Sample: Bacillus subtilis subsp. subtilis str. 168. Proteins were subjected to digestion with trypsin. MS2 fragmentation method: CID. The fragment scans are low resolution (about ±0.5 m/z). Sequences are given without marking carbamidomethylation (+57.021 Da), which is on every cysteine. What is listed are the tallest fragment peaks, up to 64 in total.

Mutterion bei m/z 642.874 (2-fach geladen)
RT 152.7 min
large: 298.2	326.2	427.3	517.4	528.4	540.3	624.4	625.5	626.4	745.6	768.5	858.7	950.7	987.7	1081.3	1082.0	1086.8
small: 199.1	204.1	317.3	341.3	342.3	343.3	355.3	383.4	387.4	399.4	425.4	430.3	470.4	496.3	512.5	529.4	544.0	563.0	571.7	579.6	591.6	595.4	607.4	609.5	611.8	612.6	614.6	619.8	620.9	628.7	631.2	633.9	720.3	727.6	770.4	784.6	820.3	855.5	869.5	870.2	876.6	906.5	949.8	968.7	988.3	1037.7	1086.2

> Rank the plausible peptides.
* (+26.02)-TAVELVESLLGK: probable, 90%

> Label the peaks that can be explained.
204.1	y2
317.3	y3
430.3	y4
517.4	y5
745.6	y7
858.7	y8
987.7	y9
1086.8	y10
544.0	y10^2
579.6	y11^2
199.1	b2
298.2	b3
427.3	b4
540.3	b5
768.5	b7
855.5	b8
968.7	b9
399.4	a4
512.5	a5
633.9	precursor-H2O^2

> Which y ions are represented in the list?
y2, y3, y4, y5, y7, y8, y9, y10 and y11.

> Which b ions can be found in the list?
b2, b3, b4, b5, b7, b8 and b9.